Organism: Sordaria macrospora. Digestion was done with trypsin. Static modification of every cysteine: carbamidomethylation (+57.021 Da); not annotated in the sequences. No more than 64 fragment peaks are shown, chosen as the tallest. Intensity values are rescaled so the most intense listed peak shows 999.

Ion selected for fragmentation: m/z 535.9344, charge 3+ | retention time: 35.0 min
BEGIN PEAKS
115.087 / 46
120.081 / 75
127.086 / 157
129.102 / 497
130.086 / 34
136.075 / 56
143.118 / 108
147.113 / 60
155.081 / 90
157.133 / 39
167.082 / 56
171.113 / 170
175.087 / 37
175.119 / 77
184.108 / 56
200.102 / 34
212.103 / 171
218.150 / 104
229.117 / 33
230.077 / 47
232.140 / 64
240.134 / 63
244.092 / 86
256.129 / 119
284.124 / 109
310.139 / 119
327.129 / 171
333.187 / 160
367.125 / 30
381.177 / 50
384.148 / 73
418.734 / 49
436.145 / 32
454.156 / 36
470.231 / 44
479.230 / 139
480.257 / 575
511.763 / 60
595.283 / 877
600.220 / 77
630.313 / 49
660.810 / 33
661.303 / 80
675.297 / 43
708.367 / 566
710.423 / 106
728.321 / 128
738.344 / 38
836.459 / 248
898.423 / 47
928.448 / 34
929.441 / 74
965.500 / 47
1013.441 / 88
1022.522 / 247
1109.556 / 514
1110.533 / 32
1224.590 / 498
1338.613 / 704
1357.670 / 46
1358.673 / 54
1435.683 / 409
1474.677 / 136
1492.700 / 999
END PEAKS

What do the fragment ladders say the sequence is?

Precursor record: m/z 535.9344 | charge 3+ | neutral mass 1604.781 Da.

y series, read from the C-terminus, beginning at water plus a proton (19.018):
y1 175.119: +156.101 = R
y2 232.140: +57.021 = G
y3 333.187: +101.047 = T
y4 480.257: +147.070 = F
y5 595.283: +115.026 = D
y6 708.367: +113.084 = L/I
y7 836.459: +128.092 = K
y8 965.500: +129.041 = E
y9 1022.522: +57.022 = G
y10 1109.556: +87.034 = S
y11 1224.590: +115.034 = D
y13 1435.683: +211.093 = a gap that may be N + P (this step gives no order)
y14 1492.700: +57.017 = G
MH+ minus the last y ion: 113.09 = L/I

b series, N-terminal residue first, counted from a proton (1.007):
b2 171.113: +170.106 = a gap that may be A + V, or G + L/I (this step gives no order)
b 898.423: +727.310 = an unresolved gap

Partial sequence: LG<211.093>DSGEKLDFTGR. Leu and Ile weigh the same, so both are written L.

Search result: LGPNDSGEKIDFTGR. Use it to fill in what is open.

PN weighs 211.096, for the gap of 211.093.
The whole peptide comes to 1604.779 Da, against 1604.781 measured.

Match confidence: confident, 99%
Peak annotations:
y(14)	1492.700
y(5)	595.283
y(12)	1338.613
y(4)	480.257
y(6)	708.367
y(10)	1109.556
y(11)	1224.590
y(13)	1435.683
y(7)	836.459
y(9)	1022.522
internal PN	212.103
internal PND	327.129
b(2)	171.113
y(3)	333.187
internal GP-CO	127.086
y(13)+++	479.230
y(14)-H2O	1474.677
a(2)	143.118
internal GP	155.081
y(12)-NH3++	661.303
y(1)	175.119
internal PNDSGE	600.220
imm(F)	120.081
internal GPND	384.148
y(2)	232.140
y(9)++	511.763
internal PN-CO	184.108
y(7)++	418.734
internal ND	230.077
y(8)	965.500
b(9)	898.423
y(14)-NH3++	738.344
y(12)-H2O++	660.810
internal ID	229.117